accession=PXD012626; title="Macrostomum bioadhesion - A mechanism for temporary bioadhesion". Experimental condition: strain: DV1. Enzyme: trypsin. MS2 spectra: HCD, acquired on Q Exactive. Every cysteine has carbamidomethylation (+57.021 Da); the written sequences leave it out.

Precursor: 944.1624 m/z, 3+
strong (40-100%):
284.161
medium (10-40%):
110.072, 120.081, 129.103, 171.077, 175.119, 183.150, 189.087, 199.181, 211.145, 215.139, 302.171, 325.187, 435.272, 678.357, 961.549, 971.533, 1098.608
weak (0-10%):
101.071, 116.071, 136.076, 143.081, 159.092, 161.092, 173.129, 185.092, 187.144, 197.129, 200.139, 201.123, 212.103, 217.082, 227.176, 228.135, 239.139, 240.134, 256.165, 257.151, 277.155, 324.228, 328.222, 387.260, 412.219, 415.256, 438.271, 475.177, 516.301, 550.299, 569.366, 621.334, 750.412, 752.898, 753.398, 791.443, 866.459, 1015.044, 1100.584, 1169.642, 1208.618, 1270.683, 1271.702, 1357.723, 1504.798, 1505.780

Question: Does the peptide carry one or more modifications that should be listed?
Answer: No, there is none to report.

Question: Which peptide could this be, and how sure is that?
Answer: STLITDGNSPINLFSTAHGLIGADFLR
Assignment confidence: 0.99

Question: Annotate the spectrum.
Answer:
m/z 110.072: H immonium
m/z 120.081: F immonium
m/z 161.092: a2
m/z 171.077: b2-H2O
m/z 175.119: y1
m/z 183.150: int PI-CO
m/z 185.092: int SP
m/z 187.144: int TL-CO
m/z 189.087: b2
m/z 197.129: int TL-H2O
m/z 199.181: int LI-CO
m/z 200.139: int IN-CO
m/z 211.145: int PI
m/z 215.139: int TL
m/z 217.082: int TD
m/z 227.176: int LI
m/z 228.135: int IN
m/z 284.161: b3-H2O
m/z 302.171: b3
m/z 325.187: int PIN
m/z 328.222: int TLI
m/z 387.260: a4
m/z 412.219: int NSPI
m/z 415.256: b4
m/z 435.272: y3
m/z 438.271: int PINL
m/z 516.301: b5
m/z 550.299: y4
m/z 621.334: y5
m/z 678.357: y6
m/z 752.898: y14²⁺
m/z 753.398: y14²⁺+i
m/z 791.443: y7
m/z 866.459: y16²⁺
m/z 961.549: y9
m/z 971.533: y18²⁺
m/z 1015.044: y19²⁺
m/z 1098.608: y10
m/z 1100.584: y21²⁺
m/z 1169.642: y11
m/z 1208.618: y23²⁺
m/z 1270.683: y12
m/z 1357.723: y13
m/z 1504.798: y14